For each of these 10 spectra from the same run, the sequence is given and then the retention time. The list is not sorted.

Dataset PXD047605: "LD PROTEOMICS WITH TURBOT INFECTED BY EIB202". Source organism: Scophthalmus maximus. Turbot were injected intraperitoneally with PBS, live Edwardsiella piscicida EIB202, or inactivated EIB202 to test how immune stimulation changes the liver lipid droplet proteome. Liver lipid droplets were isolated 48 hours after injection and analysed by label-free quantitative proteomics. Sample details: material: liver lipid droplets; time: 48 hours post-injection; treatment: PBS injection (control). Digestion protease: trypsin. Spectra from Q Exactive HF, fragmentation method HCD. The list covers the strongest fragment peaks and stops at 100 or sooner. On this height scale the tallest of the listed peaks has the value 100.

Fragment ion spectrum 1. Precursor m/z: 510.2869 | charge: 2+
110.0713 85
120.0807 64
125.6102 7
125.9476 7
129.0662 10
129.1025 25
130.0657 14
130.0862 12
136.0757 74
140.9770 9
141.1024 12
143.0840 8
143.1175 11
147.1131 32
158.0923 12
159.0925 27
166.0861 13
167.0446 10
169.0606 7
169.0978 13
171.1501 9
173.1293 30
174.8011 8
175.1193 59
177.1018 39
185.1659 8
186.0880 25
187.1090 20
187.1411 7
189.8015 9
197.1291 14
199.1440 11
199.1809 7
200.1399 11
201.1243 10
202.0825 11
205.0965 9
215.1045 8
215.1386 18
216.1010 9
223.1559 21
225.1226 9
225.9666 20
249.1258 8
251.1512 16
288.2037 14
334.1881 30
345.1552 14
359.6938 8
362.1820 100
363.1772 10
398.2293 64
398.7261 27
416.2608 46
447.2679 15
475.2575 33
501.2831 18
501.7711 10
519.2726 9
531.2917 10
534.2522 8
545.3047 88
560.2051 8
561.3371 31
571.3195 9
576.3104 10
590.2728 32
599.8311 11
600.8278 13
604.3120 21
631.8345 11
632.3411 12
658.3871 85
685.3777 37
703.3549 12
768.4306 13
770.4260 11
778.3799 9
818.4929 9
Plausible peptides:
  [-17.0265]-QLHLEGALR | 0.99
Explained peaks: y1 = 175.1193 | y2 = 288.2037 | y4 = 416.2608 | y5 = 545.3047 | y6 = 658.3871 | y7^2 = 398.2293 | b2 = 225.1226 | b3 = 362.1820 | b5 = 604.3120 | y1-NH3 = 158.0923 | b3-NH3 = 345.1552 | a2 = 197.1291 | a3 = 334.1881 | a5 = 576.3104 | prec-H2O^2 = 501.2831 | prec-NH3^2 = 501.7711 | GA internal = 129.0662 | LH-CO internal = 223.1559 | LH internal = 251.1512 | imm(H) = 110.0713
RT (min): 36.7

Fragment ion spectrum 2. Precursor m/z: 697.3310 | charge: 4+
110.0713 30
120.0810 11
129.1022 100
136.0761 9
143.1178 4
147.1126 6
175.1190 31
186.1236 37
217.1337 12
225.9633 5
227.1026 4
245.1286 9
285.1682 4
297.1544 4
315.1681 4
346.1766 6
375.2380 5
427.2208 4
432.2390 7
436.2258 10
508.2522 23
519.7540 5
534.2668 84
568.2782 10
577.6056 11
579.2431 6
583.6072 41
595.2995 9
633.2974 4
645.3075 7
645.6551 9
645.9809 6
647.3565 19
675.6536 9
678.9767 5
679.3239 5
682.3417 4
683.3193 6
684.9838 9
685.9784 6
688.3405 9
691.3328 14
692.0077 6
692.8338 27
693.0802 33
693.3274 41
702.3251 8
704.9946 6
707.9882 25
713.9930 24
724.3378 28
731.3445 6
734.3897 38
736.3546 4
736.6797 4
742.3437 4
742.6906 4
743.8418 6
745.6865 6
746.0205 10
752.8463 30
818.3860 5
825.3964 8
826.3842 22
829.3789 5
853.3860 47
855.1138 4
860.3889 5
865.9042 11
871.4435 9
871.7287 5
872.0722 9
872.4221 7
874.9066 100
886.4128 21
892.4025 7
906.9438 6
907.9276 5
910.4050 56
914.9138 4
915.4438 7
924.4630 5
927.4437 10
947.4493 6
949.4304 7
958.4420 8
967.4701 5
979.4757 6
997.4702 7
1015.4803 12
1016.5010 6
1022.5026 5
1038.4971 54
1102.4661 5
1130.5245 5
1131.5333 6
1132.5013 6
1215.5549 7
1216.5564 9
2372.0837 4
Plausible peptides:
  RQFYEEGKPFTC[+57.0215]LDGSHSIPFDR | 0.99
Explained peaks: y1 = 175.1190 | y4 = 534.2668 | y5 = 647.3565 | y6 = 734.3897 | y7 = 871.4435 | y7^2 = 436.2258 | y9 = 1015.4803 | y9^2 = 508.2522 | y10 = 1130.5245 | y12^2 = 702.3251 | y13^2 = 752.8463 | y14^2 = 826.3842 | y15^2 = 874.9066 | y15^3 = 583.6072 | y17^2 = 967.4701 | y17^3 = 645.3075 | y19^3 = 731.3445 | b2 = 285.1682 | b3 = 432.2390 | b4 = 595.2995 | b5 = 724.3378 | b6 = 853.3860 | b7 = 910.4050 | b8 = 1038.4971 | b8^2 = 519.7540 | b9^2 = 568.2782 | b14^2 = 886.4128 | b15^2 = 914.9138 | b16^2 = 958.4420 | b17^3 = 684.9838 | b18^3 = 713.9930 | y5-H2O^2 = 315.1681 | y7-H2O^2 = 427.2208 | y9-H2O = 997.4702 | y12-H2O^2 = 693.3274 | y13-H2O^2 = 743.8418 | y15-H2O^2 = 865.9042 | b7-H2O = 892.4025 | b10-NH3^2 = 633.2974 | b16-H2O^2 = 949.4304 | prec-H2O^4 = 692.8338 | prec-NH3^4 = 693.0802 | GK internal = 186.1236 | PF-CO internal = 217.1337 | PF internal = 245.1286 | PFT internal = 346.1766 | imm(H) = 110.0713 | imm(F) = 120.0810 | imm(Y) = 136.0761 | y10 iso1 = 1131.5333
RT (min): 39.3

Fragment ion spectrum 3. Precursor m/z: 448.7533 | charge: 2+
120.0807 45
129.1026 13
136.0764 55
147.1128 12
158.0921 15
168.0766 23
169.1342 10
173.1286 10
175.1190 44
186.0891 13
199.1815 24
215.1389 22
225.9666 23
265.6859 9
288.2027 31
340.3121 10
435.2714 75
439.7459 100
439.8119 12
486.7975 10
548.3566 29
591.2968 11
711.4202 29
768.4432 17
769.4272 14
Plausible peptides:
  QGYLFIR | 0.99
Explained peaks: y1 = 175.1190 | y2 = 288.2027 | y3 = 435.2714 | y4 = 548.3566 | y5 = 711.4202 | y6 = 768.4432 | b2 = 186.0891 | b2-H2O = 168.0766 | b5-H2O = 591.2968 | a2 = 158.0921 | prec-H2O^2 = 439.7459 | imm(F) = 120.0807 | imm(Y) = 136.0764
RT (min): 38.1

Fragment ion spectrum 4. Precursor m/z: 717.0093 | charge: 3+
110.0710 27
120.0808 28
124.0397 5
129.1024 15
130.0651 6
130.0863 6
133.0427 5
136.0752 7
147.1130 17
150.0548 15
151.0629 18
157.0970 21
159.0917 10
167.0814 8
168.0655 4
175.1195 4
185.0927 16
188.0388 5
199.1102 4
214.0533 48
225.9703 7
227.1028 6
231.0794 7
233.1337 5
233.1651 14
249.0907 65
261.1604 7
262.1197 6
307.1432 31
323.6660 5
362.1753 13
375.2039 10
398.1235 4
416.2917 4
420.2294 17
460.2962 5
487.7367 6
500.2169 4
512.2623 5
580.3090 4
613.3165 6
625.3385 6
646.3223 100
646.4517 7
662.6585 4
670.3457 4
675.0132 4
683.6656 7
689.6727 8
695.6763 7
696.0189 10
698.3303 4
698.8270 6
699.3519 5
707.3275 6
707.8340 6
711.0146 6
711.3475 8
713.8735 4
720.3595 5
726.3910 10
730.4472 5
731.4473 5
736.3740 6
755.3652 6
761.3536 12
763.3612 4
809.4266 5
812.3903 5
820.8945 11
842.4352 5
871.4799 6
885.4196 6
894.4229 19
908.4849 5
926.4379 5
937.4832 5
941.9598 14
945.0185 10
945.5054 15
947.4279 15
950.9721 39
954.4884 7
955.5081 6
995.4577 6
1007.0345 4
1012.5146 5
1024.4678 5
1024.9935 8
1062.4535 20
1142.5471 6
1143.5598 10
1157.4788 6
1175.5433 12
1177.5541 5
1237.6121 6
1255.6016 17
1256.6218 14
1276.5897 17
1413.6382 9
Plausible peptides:
  TM[+15.9949]LFNIHTLDWDPELC[+57.0215]K | 0.99
Explained peaks: y1 = 147.1130 | y2 = 307.1432 | y3 = 420.2294 | y5 = 646.3223 | y5^2 = 323.6660 | y6 = 761.3536 | y7 = 947.4279 | y8 = 1062.4535 | y9 = 1175.5433 | y10 = 1276.5897 | y11 = 1413.6382 | y11^2 = 707.3275 | y13^2 = 820.8945 | y14^2 = 894.4229 | y15^2 = 950.9721 | y16^2 = 1024.4678 | b2 = 249.0907 | b3 = 362.1753 | b6 = 736.3740 | b8^2 = 487.7367 | y1-H2O = 129.1024 | y1-NH3 = 130.0863 | y11-H2O^2 = 698.3303 | y11-NH3^2 = 698.8270 | y12-NH3^2 = 755.3652 | y13-NH3^2 = 812.3903 | y14-H2O^2 = 885.4196 | y15-H2O^2 = 941.9598 | b2-CH4SO = 185.0927 | b2-H2O = 231.0794 | b7-CH4SO = 809.4266 | prec-CH4SO^3 = 695.6763 | prec-H2O^3 = 711.0146 | PE-CO internal = 199.1102 | PE internal = 227.1028 | LF-CO internal = 233.1651 | LF internal = 261.1604 | FN internal = 262.1197 | LFN internal = 375.2039 | PELC[+57.0215] internal = 500.2169 | FNIH internal = 512.2623 | imm(H) = 110.0710 | imm(F) = 120.0808 | imm(C(cam)) = 133.0427 | imm(W) = 159.0917 | y11^2 iso1 = 707.8340 | prec-H2O^3 iso1 = 711.3475
RT (min): 64.8

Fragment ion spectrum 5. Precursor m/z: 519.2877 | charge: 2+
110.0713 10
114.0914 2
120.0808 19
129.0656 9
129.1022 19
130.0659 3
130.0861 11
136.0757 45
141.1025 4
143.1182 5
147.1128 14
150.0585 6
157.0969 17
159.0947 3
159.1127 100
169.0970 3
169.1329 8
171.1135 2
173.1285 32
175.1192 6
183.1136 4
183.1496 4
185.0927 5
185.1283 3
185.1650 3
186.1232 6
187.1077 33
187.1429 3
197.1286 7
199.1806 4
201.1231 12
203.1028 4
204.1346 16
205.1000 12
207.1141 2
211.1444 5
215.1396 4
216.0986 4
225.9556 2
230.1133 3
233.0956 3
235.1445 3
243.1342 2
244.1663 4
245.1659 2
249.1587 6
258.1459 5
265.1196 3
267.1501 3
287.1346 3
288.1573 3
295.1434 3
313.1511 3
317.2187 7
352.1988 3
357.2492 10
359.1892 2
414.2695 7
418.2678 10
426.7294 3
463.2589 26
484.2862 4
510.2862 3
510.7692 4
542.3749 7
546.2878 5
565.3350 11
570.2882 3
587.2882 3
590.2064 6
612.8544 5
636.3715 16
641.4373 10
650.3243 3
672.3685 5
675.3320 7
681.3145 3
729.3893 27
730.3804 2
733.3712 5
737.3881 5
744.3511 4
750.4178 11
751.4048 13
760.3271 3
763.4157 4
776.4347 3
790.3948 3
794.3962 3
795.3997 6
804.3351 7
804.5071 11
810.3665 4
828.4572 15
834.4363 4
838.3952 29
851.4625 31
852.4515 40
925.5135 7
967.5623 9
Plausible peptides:
  SVTNAFTIGK | 0.99
Explained peaks: y1 = 147.1128 | y2 = 204.1346 | y3 = 317.2187 | y4 = 418.2678 | y5 = 565.3350 | y6 = 636.3715 | y7 = 750.4178 | y8 = 851.4625 | b2 = 187.1077 | b3 = 288.1573 | b8 = 834.4363 | y1-H2O = 129.1022 | y1-NH3 = 130.0861 | y2-H2O = 186.1232 | b2-H2O = 169.0970 | a2 = 159.1127 | prec-NH3^2 = 510.7692 | TNA internal = 287.1346 | imm(F) = 120.0808
Apparently also in the isolation window: IPVGPETLGR, charge 2, m/z 519.80; its peaks: y1 = 175.1192 | b2 = 211.1444 | y6 = 672.3685 | y7 = 729.3893 | y8 = 828.4572 | y9 = 925.5135
RT (min): 27.0

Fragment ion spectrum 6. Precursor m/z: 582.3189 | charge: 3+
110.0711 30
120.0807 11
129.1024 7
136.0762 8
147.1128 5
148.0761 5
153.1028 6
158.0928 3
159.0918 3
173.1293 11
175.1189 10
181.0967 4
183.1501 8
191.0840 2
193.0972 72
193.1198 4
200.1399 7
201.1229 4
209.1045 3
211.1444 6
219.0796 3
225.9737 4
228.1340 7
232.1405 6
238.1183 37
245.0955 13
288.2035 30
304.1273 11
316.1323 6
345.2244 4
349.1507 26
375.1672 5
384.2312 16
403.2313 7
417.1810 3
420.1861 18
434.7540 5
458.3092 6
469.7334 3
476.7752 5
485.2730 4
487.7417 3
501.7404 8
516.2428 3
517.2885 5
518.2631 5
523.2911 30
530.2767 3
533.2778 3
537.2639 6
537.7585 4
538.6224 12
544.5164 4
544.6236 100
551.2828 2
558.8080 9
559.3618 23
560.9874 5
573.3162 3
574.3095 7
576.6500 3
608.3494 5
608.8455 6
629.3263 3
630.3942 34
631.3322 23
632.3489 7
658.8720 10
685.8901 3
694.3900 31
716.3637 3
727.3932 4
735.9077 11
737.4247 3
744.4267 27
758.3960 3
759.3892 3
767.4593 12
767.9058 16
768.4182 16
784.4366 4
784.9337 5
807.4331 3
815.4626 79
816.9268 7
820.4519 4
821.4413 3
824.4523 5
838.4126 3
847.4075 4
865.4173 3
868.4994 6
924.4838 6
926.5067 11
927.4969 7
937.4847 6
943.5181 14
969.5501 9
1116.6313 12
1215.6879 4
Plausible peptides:
  IPM[+15.9949]ATVFTTHATLLGR | 0.99
Explained peaks: y1 = 175.1189 | y2 = 232.1405 | y3 = 345.2244 | y4 = 458.3092 | y5 = 559.3618 | y6 = 630.3942 | y7 = 767.4593 | y7^2 = 384.2312 | y8 = 868.4994 | y8^2 = 434.7540 | y9 = 969.5501 | y9^2 = 485.2730 | y10^2 = 558.8080 | y11 = 1215.6879 | y11^2 = 608.3494 | y12^2 = 658.8720 | y13^2 = 694.3900 | y14^2 = 767.9058 | y15^3 = 544.6236 | b2 = 211.1444 | b6 = 629.3263 | y1-NH3 = 158.0928 | y14-CH4SO^2 = 735.9077 | y14-NH3^2 = 759.3892 | y15-H2O^2 = 807.4331 | b7-H2O = 758.3960 | a2 = 183.1501 | prec-CH4SO^3 = 560.9874 | prec-NH3^3 = 576.6500 | PM[+15.9949]A internal = 316.1323 | PM[+15.9949]AT internal = 417.1810 | imm(H) = 110.0711 | imm(F) = 120.0807 | y11^2 iso1 = 608.8455
RT (min): 46.5

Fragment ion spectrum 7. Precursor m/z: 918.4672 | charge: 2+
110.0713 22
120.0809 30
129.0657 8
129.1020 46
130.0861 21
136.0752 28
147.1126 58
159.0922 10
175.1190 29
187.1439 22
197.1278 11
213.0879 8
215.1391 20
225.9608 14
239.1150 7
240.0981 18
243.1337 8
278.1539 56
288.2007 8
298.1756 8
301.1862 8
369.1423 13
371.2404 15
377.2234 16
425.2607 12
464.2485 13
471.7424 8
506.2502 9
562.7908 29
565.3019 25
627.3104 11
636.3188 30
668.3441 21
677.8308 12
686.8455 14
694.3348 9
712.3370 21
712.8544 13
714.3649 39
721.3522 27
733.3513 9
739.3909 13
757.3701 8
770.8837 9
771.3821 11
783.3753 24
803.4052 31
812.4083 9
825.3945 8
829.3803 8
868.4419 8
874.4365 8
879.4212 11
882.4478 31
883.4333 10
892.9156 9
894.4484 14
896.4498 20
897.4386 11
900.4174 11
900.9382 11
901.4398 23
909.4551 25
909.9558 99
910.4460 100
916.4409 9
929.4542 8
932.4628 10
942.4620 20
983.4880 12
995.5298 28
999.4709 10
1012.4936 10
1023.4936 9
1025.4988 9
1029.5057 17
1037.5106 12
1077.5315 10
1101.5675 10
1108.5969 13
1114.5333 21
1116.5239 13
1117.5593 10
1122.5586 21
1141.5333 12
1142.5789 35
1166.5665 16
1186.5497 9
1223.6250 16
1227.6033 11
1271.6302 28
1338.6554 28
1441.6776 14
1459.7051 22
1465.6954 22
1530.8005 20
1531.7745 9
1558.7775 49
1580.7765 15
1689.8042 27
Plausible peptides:
  TIRPMDVESIETSVMK | 0.99
Explained peaks: y1 = 147.1126 | y2 = 278.1539 | y3 = 377.2234 | y4 = 464.2485 | y5 = 565.3019 | y6 = 694.3348 | y8 = 894.4484 | y9 = 1023.4936 | y10 = 1122.5586 | y13 = 1465.6954 | y13^2 = 733.3513 | b2 = 215.1391 | b3 = 371.2404 | b6 = 714.3649 | b8 = 942.4620 | b8^2 = 471.7424 | b9 = 1029.5057 | b10 = 1142.5789 | b11 = 1271.6302 | b11^2 = 636.3188 | b12^2 = 686.8455 | b13 = 1459.7051 | b14 = 1558.7775 | b15 = 1689.8042 | y1-H2O = 129.1020 | y1-NH3 = 130.0861 | b2-H2O = 197.1278 | b9-NH3 = 1012.4936 | b9-H2O^2 = 506.2502 | b10-H2O^2 = 562.7908 | b11-H2O^2 = 627.3104 | b12-H2O^2 = 677.8308 | b13-H2O = 1441.6776 | b13-H2O^2 = 721.3522 | b14-H2O^2 = 770.8837 | b14-NH3^2 = 771.3821 | a2 = 187.1439 | prec-H2O^2 = 909.4551 | prec-NH3^2 = 909.9558 | IE internal = 243.1337
RT (min): 48.3

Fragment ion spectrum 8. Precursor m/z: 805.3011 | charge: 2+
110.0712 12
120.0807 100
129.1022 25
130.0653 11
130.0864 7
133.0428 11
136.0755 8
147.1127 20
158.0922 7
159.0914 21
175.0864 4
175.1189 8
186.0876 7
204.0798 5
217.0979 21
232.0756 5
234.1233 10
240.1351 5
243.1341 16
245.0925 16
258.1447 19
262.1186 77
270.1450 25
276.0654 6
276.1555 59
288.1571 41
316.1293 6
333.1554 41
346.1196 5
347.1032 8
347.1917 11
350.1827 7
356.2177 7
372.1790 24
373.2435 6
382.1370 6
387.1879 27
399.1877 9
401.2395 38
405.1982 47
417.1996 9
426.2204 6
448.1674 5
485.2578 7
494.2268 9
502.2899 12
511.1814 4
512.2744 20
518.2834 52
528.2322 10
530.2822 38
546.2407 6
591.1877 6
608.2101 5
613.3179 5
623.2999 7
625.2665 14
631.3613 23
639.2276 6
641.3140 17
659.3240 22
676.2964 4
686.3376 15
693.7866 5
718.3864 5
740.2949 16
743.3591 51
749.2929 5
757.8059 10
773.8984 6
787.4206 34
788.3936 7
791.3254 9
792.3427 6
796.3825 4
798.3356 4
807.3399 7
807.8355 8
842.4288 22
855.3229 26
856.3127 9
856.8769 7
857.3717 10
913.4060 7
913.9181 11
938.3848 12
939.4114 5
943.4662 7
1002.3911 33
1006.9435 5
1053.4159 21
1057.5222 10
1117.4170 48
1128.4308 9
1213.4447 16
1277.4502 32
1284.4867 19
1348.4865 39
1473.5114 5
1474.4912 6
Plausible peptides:
  FNAC[+57.0215]DFDDMM[+15.9949]AEK | 0.90
  FNAC[+57.0215]DFDDM[+15.9949]MAEK | 0.10
The doubt is over which residue is modified.
Explained peaks for the first candidate: y1 = 147.1127 | y2 = 276.1555 | y3 = 347.1917 | y4 = 494.2268 | y5 = 625.2665 | y6 = 740.2949 | y7 = 855.3229 | y8 = 1002.3911 | y9 = 1117.4170 | y10 = 1277.4502 | y10^2 = 639.2276 | y11 = 1348.4865 | b2 = 262.1186 | b3 = 333.1554 | b5 = 608.2101 | y1-H2O = 129.1022 | y1-NH3 = 130.0864 | y2-H2O = 258.1447 | y6-CH4SO = 676.2964 | y7-CH4SO = 791.3254 | y9-CH4SO = 1053.4159 | y10-CH4SO = 1213.4447 | y11-CH4SO = 1284.4867 | b2-NH3 = 245.0925 | b3-NH3 = 316.1293 | b5-NH3 = 591.1877 | a2 = 234.1233 | NAC[+57.0215] internal = 346.1196 | AC[+57.0215]D internal = 347.1032 | imm(F) = 120.0807 | imm(C(cam)) = 133.0428
RT (min): 32.2

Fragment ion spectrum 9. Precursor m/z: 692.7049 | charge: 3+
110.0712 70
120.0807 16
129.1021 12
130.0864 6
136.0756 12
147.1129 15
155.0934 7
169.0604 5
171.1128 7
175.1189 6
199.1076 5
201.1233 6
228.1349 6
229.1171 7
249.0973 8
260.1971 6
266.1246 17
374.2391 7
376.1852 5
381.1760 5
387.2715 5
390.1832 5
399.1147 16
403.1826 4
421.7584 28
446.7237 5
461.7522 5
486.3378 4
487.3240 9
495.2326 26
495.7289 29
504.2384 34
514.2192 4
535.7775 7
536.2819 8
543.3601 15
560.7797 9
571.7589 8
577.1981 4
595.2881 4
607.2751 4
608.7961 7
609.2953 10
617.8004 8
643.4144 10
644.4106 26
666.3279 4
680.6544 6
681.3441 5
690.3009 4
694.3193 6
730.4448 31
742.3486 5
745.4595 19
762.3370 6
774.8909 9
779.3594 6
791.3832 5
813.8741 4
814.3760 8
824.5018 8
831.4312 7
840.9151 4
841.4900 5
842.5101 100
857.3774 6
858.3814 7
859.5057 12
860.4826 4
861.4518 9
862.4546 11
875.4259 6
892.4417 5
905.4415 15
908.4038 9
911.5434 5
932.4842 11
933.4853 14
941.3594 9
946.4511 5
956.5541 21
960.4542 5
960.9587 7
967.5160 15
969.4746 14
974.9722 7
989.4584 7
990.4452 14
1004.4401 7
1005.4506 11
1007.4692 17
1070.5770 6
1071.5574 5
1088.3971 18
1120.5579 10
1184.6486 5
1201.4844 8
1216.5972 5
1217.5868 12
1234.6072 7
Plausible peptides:
  QHHQTFLDLNPTTGVIVR | 0.99
Explained peaks: y1 = 175.1189 | y3 = 387.2715 | y4 = 486.3378 | y5 = 543.3601 | y6 = 644.4106 | y7 = 745.4595 | y8 = 842.5101 | y8^2 = 421.7584 | y9 = 956.5541 | b2 = 266.1246 | b3 = 403.1826 | b6 = 779.3594 | b6^2 = 390.1832 | b7 = 892.4417 | b7^2 = 446.7237 | b8 = 1007.4692 | b8^2 = 504.2384 | b9 = 1120.5579 | b9^2 = 560.7797 | b10 = 1234.6072 | b10^2 = 617.8004 | b11^2 = 666.3279 | y8-H2O = 824.5018 | b2-NH3 = 249.0973 | b4-NH3 = 514.2192 | b6-NH3 = 762.3370 | b6-H2O^2 = 381.1760 | b8-H2O = 989.4584 | b8-NH3 = 990.4452 | b8-H2O^2 = 495.2326 | b8-NH3^2 = 495.7289 | b10-H2O = 1216.5972 | b10-H2O^2 = 608.7961 | PT-CO internal = 171.1128 | PT internal = 199.1076 | LD-CO internal = 201.1233 | LN internal = 228.1349 | LD internal = 229.1171 | FLD internal = 376.1852 | imm(H) = 110.0712 | imm(F) = 120.0807 | b10-H2O^2 iso1 = 609.2953
Apparently also in the isolation window: HQEVAEYFHAGLENMGLK, charge 3, m/z 691.66; its peaks: y1 = 147.1129 | y2 = 260.1971 | b6 = 694.3193 | b7 = 857.3774 | y8 = 861.4518 | y9 = 932.4842 | b8 = 1004.4401
RT (min): 44.3

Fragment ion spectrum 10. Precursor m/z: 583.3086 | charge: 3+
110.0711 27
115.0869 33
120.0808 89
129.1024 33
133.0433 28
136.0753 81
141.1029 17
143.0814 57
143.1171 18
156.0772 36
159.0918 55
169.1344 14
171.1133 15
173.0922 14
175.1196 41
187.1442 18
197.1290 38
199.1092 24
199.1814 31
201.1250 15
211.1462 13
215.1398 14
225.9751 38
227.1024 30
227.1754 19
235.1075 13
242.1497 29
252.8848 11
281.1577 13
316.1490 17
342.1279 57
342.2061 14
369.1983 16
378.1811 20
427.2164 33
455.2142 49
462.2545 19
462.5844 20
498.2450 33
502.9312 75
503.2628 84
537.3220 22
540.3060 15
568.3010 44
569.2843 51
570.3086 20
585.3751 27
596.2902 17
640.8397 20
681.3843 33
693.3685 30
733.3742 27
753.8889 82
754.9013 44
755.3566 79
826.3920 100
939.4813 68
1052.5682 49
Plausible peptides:
  AAVPEDILLAWAEHGR | 0.99
Explained peaks: y1 = 175.1196 | y3 = 369.1983 | y4 = 498.2450 | y5 = 569.2843 | y6 = 755.3566 | y6^2 = 378.1811 | y7 = 826.3920 | y8 = 939.4813 | y9 = 1052.5682 | y11^2 = 640.8397 | y13^2 = 753.8889 | y13^3 = 502.9312 | b2 = 143.0814 | b3 = 242.1497 | a2 = 115.0869 | PED internal = 342.1279 | PEDI internal = 455.2142 | PEDIL internal = 568.3010 | PEDILL internal = 681.3843 | imm(H) = 110.0711 | imm(W) = 159.0918 | y13^3 iso1 = 503.2628
RT (min): 68.8